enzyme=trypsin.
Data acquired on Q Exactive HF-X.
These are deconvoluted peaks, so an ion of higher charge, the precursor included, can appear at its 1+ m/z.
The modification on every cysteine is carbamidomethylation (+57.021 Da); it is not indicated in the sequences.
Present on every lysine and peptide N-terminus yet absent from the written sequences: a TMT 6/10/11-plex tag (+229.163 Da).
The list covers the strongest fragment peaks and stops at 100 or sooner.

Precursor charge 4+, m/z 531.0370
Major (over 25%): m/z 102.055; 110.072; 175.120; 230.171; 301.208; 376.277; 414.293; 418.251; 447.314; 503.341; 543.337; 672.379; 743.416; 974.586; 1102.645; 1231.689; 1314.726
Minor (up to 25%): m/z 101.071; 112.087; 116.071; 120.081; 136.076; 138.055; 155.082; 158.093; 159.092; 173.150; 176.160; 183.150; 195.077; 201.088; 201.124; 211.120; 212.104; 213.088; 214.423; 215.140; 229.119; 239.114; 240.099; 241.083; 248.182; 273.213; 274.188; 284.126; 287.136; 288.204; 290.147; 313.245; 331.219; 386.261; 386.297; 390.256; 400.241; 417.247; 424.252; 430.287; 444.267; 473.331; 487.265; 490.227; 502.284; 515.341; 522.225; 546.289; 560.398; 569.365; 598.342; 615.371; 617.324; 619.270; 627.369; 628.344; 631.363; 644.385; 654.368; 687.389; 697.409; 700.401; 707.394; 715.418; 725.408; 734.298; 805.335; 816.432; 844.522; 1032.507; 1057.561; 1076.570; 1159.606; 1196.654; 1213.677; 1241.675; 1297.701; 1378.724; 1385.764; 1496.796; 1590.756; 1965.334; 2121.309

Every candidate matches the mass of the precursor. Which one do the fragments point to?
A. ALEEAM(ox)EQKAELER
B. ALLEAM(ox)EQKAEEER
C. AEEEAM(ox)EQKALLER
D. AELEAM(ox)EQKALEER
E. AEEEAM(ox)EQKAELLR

Chosen: A (ALEEAM(ox)EQKAELER). Number of matched b and y ions: 13 for A, 3 for B, 3 for C, 11 for D and 3 for E.

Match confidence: 0.99
Ion assignments: 175.120 (y1) | 417.247 (y3) | 546.289 (y4) | 617.324 (y5) | 974.586 (y6) | 1102.645 (y7) | 1231.689 (y8) | 1378.724 (y9) | 301.208 (b1) | 414.293 (b2) | 543.337 (b3) | 672.379 (b4) | 743.416 (b5) | 158.093 (y1-NH3) | 287.136 (y2-NH3) | 1213.677 (y8-H2O) | 1314.726 (y9-CH4SO) | 1385.764 (y10-CH4SO) | 654.368 (b4-H2O) | 725.408 (b5-H2O) | 273.213 (a1) | 386.297 (a2) | 515.341 (a3) | 644.385 (a4) | 715.418 (a5) | 201.088 (internal EA) | 615.371 (internal EQK) | 101.071 (Imm-Q) | 102.055 (Imm-E) | 112.087 (Imm-R-NH3) | 230.171 (cleaved tag)